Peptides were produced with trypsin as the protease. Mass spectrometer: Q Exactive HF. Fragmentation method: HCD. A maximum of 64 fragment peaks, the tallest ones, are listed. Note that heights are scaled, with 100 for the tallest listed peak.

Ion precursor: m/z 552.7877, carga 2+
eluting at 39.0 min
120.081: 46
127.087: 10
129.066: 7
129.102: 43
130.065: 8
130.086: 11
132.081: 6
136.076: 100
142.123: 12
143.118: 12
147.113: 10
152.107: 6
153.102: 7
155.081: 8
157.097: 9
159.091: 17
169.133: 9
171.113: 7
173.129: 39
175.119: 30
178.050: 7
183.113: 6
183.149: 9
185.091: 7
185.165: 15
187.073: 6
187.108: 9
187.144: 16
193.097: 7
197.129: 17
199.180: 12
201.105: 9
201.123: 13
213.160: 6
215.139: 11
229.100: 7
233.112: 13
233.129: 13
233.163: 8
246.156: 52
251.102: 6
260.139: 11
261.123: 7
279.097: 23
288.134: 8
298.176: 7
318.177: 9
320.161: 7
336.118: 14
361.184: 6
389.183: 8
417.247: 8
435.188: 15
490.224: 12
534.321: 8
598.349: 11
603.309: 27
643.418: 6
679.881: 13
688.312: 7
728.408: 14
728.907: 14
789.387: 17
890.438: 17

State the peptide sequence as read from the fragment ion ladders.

The neutral mass calculated from the precursor m/z 552.7877 and charge 2+ is 1103.561 Da.

Starting from water plus a proton (19.018), the y series reads from the C-terminus:
y1 175.119: +156.101 = R
y2 246.156: +71.037 = A
y3 361.184: +115.028 = D
y4 490.224: +129.040 = E
y5 603.309: +113.085 = L/I
y6 789.387: +186.078 = W
y7 890.438: +101.051 = T
From the end of the y ladder to the whole peptide (MH+): 214.13 = a mass that would fit L/I + T

So far the sequence reads (214.13 Da)TWLEDAR, with masses in place of the unread parts. Read L as L or I.

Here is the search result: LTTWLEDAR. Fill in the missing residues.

Gap 214.13 -> LT (214.132)
Calculated mass 1103.561 Da; observed 1103.561 Da.

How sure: 99%
Annotation: y1 at 175.119, y2 at 246.156, y3 at 361.184, y4 at 490.224, y5 at 603.309, y6 at 789.387, y7 at 890.438, b2 at 215.139, b2-H2O at 197.129, b3-H2O at 298.176, a2 at 187.144, internal TTW at 389.183, imm. W at 159.091